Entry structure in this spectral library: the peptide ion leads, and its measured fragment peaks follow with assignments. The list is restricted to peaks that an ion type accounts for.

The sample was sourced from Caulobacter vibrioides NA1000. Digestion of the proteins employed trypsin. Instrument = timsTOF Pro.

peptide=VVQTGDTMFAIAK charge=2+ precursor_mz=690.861
327.201 16 b3
402.269 19 y4
403.231 5 int FAIA
428.254 5 b4
549.340 22 y5
591.795 28 y11++
600.292 6 b6
632.823 6 y12-NH3++
680.376 11 y6
681.861 11 precursor-H2O++
682.366 18 precursor-H2O++ isotope
781.427 43 y7
935.458 10 y9-H2O
953.472 52 y9
1054.523 68 y10
1146.547 42 b11-NH3
1164.566 100 y11-H2O
1182.582 9 y11
1183.588 11 y11 isotope
Posterior probability: 99%

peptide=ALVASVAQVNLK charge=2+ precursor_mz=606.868
240.134 7 int VAS-H2O
258.142 9 int VAS
260.197 7 y2
284.197 13 b3
355.232 5 b4
357.207 6 y3-NH3
374.239 22 y3
414.271 8 a5
442.263 6 b5
473.304 35 y4
505.801 10 y10-H2O++
523.318 33 b6-H2O
594.354 7 b7-H2O
601.372 14 y5
672.402 100 y6
771.469 38 y7
858.505 92 y8
912.522 14 y9-NH3
929.537 67 y9
1028.614 30 y10
Posterior probability: 99%

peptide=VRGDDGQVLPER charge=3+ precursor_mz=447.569
291.633 6 b6-H2O++
300.641 3 b6++
356.151 5 b7-NH3++
364.674 3 b7++
384.188 18 y3-NH3
401.211 100 y3
410.207 3 b4-H2O
428.221 5 b4
514.297 70 y4
525.232 9 b5-H2O
543.251 23 b5
572.276 3 a6
583.242 4 b6-NH3
595.366 3 y5-H2O
600.268 28 b6
613.361 31 y5
700.338 17 a7
711.315 2 b7-NH3
728.330 72 b7
810.372 9 b8-NH3
827.399 17 b8
Posterior probability: 99%